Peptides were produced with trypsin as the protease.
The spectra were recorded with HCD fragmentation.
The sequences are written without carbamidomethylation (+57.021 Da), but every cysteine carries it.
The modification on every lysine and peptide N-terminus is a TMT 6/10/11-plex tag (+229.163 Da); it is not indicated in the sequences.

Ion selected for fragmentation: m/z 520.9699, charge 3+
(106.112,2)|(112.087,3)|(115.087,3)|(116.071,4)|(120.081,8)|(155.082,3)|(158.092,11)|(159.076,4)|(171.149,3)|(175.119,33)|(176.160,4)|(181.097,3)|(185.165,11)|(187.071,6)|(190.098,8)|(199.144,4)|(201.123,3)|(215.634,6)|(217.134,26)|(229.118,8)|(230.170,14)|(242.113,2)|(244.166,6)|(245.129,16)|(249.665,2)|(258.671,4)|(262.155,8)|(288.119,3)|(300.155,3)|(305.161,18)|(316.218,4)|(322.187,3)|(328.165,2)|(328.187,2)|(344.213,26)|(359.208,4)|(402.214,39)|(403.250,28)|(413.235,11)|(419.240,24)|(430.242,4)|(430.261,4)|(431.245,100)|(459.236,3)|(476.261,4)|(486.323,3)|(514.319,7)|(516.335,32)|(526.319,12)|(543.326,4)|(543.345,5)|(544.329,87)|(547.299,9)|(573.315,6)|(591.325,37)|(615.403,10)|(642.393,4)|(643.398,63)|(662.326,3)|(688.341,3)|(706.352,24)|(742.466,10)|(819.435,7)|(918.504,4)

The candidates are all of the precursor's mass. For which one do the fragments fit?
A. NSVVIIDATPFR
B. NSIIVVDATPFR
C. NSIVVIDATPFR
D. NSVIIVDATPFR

Choose C, NSIVVIDATPFR. Counting the matched b and y ions gives 9 for A, 8 for B, 12 for C and 9 for D.

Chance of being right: 0.99
Fragment matches:
112.09 → R-NH3 immonium
120.08 → F immonium
158.09 → y1-NH3
159.08 → internal-DA-CO
171.15 → internal-VV-CO
175.12 → y1
187.07 → internal-DA
199.14 → internal-VV
201.12 → internal-SI
217.13 → internal-PF-CO
229.12 → internal-ID
230.17 → tag ion
245.13 → internal-PF
288.12 → internal-DAT
300.16 → internal-IDA
305.16 → y2-NH3
316.22 → a1
322.19 → y2
328.19 → internal-VID
344.21 → b1
402.21 → y3-NH3
403.25 → a2
413.24 → b2-H2O
419.24 → y3
431.25 → b2
516.34 → a3
526.32 → b3-H2O
544.33 → b3
573.32 → y5-H2O
591.33 → y5
615.40 → a4
643.40 → b4
688.34 → y6-H2O
706.35 → y6
742.47 → b5
819.44 → y7
918.50 → y8